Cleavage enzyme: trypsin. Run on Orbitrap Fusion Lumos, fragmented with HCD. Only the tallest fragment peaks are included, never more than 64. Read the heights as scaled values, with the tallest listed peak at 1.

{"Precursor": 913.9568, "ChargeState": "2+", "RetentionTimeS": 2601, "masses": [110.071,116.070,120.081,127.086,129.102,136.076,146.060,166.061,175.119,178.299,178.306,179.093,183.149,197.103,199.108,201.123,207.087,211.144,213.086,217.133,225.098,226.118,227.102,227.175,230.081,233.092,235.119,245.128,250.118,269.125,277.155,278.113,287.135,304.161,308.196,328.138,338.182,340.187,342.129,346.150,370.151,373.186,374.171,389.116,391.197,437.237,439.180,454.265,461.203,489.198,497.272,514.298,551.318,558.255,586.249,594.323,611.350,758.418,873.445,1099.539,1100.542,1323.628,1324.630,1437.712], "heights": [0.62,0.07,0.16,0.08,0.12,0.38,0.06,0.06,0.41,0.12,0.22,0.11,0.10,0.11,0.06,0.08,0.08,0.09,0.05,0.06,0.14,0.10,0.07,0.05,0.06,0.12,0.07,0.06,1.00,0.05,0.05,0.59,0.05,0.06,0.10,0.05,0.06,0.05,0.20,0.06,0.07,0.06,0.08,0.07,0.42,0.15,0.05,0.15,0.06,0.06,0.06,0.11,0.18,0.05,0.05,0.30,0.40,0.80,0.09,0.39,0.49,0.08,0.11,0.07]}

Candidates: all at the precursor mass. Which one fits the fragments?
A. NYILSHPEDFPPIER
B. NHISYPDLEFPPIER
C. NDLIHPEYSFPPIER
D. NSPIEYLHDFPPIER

Answer: A
The b and y ion matches total 10 for A, 5 for B, 6 for C and 6 for D.

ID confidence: very high
What each peak is: 110.071 [imm H], 120.081 [imm F], 136.076 [imm Y], 175.119 [y1], 183.149 [int(PI-CO)], 197.103 [int(SH-CO)], 199.108 [int(PE-CO)], 201.123 [int(LS)], 207.087 [int(SH-H2O)], 211.144 [int(PI)], 217.133 [int(FP-CO)], 225.098 [int(SH)], 227.102 [int(PE)], 227.175 [int(IL)], 235.119 [int(HP)], 245.128 [int(FP)], 250.118 [a2], 277.155 [int(YI)], 278.113 [b2], 287.135 [y2-NH3], 304.161 [y2], 308.196 [int(PPI)], 338.182 [int(LSH)], 340.187 [int(PIE)], 342.129 [int(PED)], 373.186 [b3-H2O], 374.171 [b3-NH3], 391.197 [b3], 437.237 [int(PPIE)], 489.198 [int(PEDF)], 497.272 [y4-NH3], 514.298 [y4], 586.249 [int(PEDFP)], 594.323 [y5-NH3], 611.350 [y5], 758.418 [y6], 873.445 [y7], 1099.539 [y9], 1100.542 [y9 M+1], 1323.628 [y11], 1324.630 [y11 M+1]